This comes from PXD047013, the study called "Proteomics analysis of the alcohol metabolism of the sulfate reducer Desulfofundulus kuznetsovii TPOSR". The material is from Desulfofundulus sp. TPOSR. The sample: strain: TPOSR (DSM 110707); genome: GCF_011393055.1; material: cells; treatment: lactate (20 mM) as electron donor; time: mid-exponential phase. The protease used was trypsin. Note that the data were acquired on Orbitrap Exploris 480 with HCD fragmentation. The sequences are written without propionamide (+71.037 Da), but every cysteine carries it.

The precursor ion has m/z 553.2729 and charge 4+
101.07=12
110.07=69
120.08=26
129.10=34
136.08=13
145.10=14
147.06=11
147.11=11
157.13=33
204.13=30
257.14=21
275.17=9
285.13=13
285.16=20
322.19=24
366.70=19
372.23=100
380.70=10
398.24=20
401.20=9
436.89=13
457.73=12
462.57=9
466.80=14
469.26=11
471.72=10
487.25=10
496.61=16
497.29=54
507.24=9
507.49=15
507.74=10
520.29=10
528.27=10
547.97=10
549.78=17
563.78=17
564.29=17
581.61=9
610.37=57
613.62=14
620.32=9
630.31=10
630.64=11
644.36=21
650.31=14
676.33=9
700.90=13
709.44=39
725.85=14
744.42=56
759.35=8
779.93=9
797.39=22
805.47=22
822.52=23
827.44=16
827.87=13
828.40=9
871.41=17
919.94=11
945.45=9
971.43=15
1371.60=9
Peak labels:
- immonium H, 110.07
- immonium F, 120.08
- y1-H2O+, 129.10
- immonium Y, 136.08
- y1+, 147.11
- a2+, 157.13
- y2+, 204.13
- y3+, 275.17
- b3+, 322.19
- y4+, 372.23
- b7++, 380.70
- b4+, 469.26
- y5+, 487.25
- y18++++, 507.24
- y18++++ iso1, 507.49
- y18++++ iso2, 507.74
- b11++, 563.78
- b11++ iso1, 564.29
- b16+++, 613.62
- b12++, 620.32
- y6+, 650.31
- y13++, 725.85
- y7+, 797.39
- y16++, 871.41
- b16++, 919.94
- y8+, 971.43
Best match: ALHFPGHATGHLCFYDPAGK
Conf.: near certain
Alternative assignments: none
Elemental formula: C102H144N28O26S
Calculated mass: 2209.0527 Da
Precursor error: +4.4 ppm
Explained intensity: 46%
Bonds covered: 13 of 19
Source protein: Glyoxylase, beta-lactamase superfamily II (SAMN02745219_03428, A0A1M6MG75)
Location: 157-176
Observed mass: 2209.062 Da